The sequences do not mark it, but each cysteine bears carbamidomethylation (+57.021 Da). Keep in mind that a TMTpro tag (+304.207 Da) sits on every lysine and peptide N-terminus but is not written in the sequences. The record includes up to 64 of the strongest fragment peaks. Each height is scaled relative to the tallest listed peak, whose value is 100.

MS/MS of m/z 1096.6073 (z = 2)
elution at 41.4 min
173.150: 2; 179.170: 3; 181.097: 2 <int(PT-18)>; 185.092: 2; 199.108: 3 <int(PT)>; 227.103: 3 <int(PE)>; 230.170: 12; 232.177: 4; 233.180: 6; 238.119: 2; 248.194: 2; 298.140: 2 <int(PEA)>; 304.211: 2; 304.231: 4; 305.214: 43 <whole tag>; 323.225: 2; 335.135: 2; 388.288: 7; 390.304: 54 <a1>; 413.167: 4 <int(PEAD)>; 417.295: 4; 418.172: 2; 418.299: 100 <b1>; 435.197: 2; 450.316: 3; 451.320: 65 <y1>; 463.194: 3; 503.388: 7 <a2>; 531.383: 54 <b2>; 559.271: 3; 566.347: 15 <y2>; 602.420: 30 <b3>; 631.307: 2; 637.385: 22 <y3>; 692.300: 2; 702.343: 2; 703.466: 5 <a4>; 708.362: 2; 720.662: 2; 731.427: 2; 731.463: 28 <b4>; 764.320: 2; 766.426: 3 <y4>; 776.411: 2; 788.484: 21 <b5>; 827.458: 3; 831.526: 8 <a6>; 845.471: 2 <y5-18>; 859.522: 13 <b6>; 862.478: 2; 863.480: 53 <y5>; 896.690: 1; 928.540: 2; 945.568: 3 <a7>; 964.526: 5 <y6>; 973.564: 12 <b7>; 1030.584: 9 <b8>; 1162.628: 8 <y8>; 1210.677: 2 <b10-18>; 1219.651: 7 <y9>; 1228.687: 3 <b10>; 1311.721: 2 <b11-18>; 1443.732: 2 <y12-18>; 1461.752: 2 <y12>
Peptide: IIAEGANGPTTPEADK 0.99
PTMs: only the fixed ones; Molecular formula: C83[13C]14H160N20[15N]4O32; Theoretical neutral mass: 2191.1982 Da; Precursor mass error: +0.9 ppm; Matched intensity: 87%; Bonds covered: 14 of 15; Taxon: Rattus norvegicus; Measured neutral mass: 2191.200 Da

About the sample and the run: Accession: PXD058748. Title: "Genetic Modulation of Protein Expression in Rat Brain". The sample was taken from Rattus norvegicus. Sample conditions: material: whole brain. Protein digestion was performed with trypsin. Acquisition details: instrument Orbitrap Fusion, fragmentation HCD.